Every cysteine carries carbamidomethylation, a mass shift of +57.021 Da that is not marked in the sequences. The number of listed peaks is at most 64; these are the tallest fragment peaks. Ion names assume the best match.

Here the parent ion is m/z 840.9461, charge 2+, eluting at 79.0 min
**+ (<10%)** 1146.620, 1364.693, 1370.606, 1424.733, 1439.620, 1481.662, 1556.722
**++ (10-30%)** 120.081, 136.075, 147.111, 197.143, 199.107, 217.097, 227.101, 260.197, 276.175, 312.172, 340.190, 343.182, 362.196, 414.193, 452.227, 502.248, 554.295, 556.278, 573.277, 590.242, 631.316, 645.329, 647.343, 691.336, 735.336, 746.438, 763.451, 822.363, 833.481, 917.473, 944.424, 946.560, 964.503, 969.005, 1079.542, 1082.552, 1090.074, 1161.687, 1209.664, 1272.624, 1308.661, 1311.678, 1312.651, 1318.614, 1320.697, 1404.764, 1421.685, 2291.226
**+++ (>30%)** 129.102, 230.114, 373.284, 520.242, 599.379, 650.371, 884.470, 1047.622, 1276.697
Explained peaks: [(147.111, "y1 +K"), (260.197, "y2 +I"), (373.284, "y3 +L"), (599.379, "y5 +PE"), (746.438, "y6 +F"), (833.481, "y7 +S"), (946.560, "y8 +I"), (1047.622, "y9 +T"), (1276.697, "y11 +DN"), (1404.764, "y12 +K"), (520.242, "b4"), (735.336, "b6 +NT"), (1421.685, "b12"), (129.102, "y1-H2O"), (340.190, "internal PEL"), (120.081, "imm F")]
Likeliest peptide: [+42.0106]-SFKDNTISFPELIK
Posterior probability: 99%
Modifications: acetylation on the N-terminus
Formula: C78H121N17O24
Calculated monoisotopic mass: 1679.8770 Da
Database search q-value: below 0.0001
Measured neutral mass: 1679.878 Da
Residues whose order the peaks leave open: S1-F2, P10-E11

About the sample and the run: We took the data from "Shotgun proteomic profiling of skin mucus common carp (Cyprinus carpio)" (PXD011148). Sample organism: Cyprinus carpio. Sample details: material: skin mucus; treatment: Ichthyophthirius multifiliis exposure by cohabitation; time: 9 days post-exposure; group: exposed 9 days. Digestion enzyme: trypsin. The mass spectrometer used for acquisition was TripleTOF 5600.